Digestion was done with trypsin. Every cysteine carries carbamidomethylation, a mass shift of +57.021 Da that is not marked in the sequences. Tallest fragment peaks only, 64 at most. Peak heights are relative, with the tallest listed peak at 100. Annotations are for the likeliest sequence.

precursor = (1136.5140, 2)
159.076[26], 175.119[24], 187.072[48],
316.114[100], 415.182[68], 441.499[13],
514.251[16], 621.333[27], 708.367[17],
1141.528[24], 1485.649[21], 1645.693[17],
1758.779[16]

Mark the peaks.
175.119	y1+ +R
621.333	y5+
708.367	y6+ +S
1141.528	y10+
1485.649	y14+
1645.693	y15+ +C
1758.779	y16+ +L
187.072	b2+ +DA
316.114	b3+ +E
415.182	b4+ +V
514.251	b5+ +V
159.076	a2+

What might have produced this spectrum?
1. DAEVVLCGGTESMSQSPYSVR (0.99)

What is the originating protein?
3-ketoacyl-CoA thiolase, mitochondrial (Acaa2, P13437), residues 110 to 130.

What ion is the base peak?
m/z 316.114 is b3+: the first 3 residues (DAE), charge 1+.